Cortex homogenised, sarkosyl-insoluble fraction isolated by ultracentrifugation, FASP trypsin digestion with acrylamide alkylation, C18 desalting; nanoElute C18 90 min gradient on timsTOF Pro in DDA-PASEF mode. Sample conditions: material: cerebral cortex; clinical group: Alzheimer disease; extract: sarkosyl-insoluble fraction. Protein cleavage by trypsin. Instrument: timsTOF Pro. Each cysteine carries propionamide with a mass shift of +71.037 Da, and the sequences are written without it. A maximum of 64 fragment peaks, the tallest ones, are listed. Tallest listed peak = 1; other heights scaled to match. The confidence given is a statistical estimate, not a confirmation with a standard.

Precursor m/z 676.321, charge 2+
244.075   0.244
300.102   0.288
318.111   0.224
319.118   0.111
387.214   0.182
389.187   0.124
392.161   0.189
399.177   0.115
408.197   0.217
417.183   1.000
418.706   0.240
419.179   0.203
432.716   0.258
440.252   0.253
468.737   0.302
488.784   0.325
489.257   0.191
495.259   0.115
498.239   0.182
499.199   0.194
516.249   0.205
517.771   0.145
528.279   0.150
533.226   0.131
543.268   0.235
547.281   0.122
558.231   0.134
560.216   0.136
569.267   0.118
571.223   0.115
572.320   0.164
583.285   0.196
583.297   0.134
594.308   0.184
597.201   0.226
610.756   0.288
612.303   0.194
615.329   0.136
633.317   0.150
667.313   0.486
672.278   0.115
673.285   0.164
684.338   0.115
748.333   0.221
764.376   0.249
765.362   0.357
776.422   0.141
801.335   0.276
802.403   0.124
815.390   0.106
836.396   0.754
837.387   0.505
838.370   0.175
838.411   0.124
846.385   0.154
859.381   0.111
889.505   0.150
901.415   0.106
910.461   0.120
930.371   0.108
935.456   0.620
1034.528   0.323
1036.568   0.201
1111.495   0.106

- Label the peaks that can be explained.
  - y3 +CSK, 408.197
- y6 +DKN, 765.362
- y7 +A, 836.396
- y7++, 418.706
- y8 +V, 935.456
- y9 +V, 1034.528
- y9++, 517.771
- y10++ +M, 583.285
- b3 +EGM, 318.111
- b4 +V, 417.183
- b5 +V, 516.249
- y6-NH3, 748.333
- b3-H2O, 300.102
- b4-H2O, 399.177
- b5-H2O, 498.239
- b6-H2O, 569.267
- a4, 389.187
- precursor-H2O++, 667.313

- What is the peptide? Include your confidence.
  EGMVVADKNCSK
Estimated confidence: 99%

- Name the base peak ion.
  You are looking at b4 at m/z 417.183, which corresponds to the first 4 residues (EGMV), charge 1+.

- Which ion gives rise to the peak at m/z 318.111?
  At m/z 318.111 the ion is b3, which denotes the first 3 residues (EGM), charge 1+.

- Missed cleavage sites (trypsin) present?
  1: after K8.